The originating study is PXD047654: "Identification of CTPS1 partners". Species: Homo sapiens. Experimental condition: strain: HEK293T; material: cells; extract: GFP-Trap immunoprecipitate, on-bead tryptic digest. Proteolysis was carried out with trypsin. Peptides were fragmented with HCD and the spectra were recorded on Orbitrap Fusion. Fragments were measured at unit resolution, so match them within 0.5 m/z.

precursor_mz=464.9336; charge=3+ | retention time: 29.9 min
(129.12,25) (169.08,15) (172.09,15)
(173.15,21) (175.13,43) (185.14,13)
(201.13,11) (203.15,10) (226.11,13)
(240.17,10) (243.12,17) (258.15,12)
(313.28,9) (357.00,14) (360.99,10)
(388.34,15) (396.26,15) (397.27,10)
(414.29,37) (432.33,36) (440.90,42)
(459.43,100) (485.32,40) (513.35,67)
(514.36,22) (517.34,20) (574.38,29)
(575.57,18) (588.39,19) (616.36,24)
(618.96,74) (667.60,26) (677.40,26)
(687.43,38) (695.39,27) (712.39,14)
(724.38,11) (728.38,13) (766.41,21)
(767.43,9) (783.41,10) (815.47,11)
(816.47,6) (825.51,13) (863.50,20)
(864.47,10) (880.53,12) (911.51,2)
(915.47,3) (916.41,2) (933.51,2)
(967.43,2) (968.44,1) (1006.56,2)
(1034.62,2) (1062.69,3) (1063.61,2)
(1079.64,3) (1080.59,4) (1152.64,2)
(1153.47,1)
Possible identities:
- RAVSVPASFFRR (prob. 0.99)
Mods: none
Monoisotopic mass: 1391.7786 Da
Error: +0.3 ppm
Share of listed intensity explained: 50%
Bonds covered: 8 of 11
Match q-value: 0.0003
Protein: Insulin receptor substrate 4 (IRS4, O14654)
Residues: 424-435
Species: Homo sapiens
Measured neutral mass: 1391.779 Da
Fragment matches: 175.13 = y1+ | 712.39 = y5+ | 357.00 = y5++ | 783.41 = y6+ | 880.53 = y7+ | 440.90 = y7++ | 618.96 = y11++ | 414.29 = b4+ | 513.35 = b5+ | 915.47 = b9+ | 1062.69 = b10+ | 695.39 = y5-NH3+ | 766.41 = y6-NH3+ | 863.50 = y7-NH3+ | 574.38 = y10-H2O++ | 396.26 = b4-H2O+ | 129.12 = a1+ | 485.32 = a5+ | 313.28 = y2-H2O+ or y4++ | 514.36 = b5+ M+1 | 767.43 = y6-NH3+ M+1 | 864.47 = y7-NH3+ M+1 | 916.41 = b9+ M+1 | 1063.61 = b10+ M+1